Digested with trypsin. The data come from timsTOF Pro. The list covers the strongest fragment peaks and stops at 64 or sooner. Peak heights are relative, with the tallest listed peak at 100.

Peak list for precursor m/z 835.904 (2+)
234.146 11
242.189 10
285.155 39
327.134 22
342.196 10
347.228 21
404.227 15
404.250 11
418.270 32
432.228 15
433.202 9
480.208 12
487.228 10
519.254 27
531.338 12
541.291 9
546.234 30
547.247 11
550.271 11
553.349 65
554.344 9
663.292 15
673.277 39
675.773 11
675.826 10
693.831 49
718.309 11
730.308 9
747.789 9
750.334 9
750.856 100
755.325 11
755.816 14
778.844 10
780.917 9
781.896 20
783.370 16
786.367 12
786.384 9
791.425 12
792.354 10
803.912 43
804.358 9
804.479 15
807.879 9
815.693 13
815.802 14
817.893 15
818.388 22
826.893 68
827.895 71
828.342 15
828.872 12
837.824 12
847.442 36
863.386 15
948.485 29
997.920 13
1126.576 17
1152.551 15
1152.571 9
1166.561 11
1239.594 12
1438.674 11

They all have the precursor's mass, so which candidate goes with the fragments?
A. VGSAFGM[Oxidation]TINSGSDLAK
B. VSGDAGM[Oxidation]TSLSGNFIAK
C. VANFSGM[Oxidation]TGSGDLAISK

The answer is VANFSGM[Oxidation]TGSGDLAISK, option C.

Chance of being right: 99%
Fragment ions: 234.146: y2, 347.228: y3, 418.270: y4, 847.442: y9, 948.485: y10, 1152.551: y12, 1239.594: y13, 693.831: y14^2, 750.856: y15^2, 786.367: y16^2, 285.155: b3, 432.228: b4, 519.254: b5, 863.386: b9-H2O, 404.227: a4, 826.893: p-H2O^2